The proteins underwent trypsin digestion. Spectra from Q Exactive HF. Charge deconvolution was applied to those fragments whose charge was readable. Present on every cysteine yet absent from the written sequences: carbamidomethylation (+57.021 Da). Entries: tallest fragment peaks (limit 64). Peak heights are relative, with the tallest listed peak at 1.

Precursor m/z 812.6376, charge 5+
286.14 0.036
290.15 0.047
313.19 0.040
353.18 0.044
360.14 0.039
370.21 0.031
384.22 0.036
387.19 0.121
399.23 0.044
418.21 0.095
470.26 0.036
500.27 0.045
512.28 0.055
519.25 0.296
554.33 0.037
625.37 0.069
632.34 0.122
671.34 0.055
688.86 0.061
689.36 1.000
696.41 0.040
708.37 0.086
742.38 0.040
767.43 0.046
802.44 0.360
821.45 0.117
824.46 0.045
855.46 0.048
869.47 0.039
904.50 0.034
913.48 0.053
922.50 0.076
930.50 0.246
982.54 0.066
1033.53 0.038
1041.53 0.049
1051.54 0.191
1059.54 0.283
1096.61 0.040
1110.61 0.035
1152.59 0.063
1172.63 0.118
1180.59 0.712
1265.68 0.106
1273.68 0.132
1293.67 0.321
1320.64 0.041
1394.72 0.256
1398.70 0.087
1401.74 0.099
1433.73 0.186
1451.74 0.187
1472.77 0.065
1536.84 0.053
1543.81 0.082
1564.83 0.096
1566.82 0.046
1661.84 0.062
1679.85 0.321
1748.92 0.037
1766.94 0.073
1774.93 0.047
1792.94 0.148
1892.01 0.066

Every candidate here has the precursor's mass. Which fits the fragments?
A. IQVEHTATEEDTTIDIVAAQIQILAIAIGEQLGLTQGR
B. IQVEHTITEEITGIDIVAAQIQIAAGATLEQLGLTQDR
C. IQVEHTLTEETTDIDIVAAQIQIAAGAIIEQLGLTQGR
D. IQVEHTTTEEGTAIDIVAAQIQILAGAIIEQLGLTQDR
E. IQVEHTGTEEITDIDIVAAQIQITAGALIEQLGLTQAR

B, that is, IQVEHTITEEITGIDIVAAQIQIAAGATLEQLGLTQDR. The number of matched b and y ions is 2 for A, 26 for B, 6 for C, 11 for D and 3 for E.

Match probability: 0.99
Peak labels: int. GID = 286.14; y2 = 290.15; int. AQI = 313.19; int. TEE = 360.14; int. QIQ = 370.21; int. AAQI = 384.22; int. TGID = 387.19; int. GIDI = 399.23; y3 = 418.21; b4 = 470.26; y4 = 519.25; y5 = 632.34; b12-H2O(2+) = 688.86; y6 = 689.36; b6 = 708.37; y7 = 802.44; b7 = 821.45; y8-NH3 = 913.48; b8 = 922.50; y8 = 930.50; b9-H2O = 1033.53; y9-H2O = 1041.53; b9 = 1051.54; y9 = 1059.54; a10 = 1152.59; y10 = 1172.63; b10 = 1180.59; a11 = 1265.68; y11 = 1273.68; b11 = 1293.67; b12 = 1394.72; y13 = 1401.74; b13-H2O = 1433.73; b13 = 1451.74; y14 = 1472.77; a14 = 1536.84; y15 = 1543.81; b14 = 1564.83; b15-H2O = 1661.84; b15 = 1679.85; y17-H2O = 1766.94; b16-H2O = 1774.93; b16 = 1792.94; b17 = 1892.01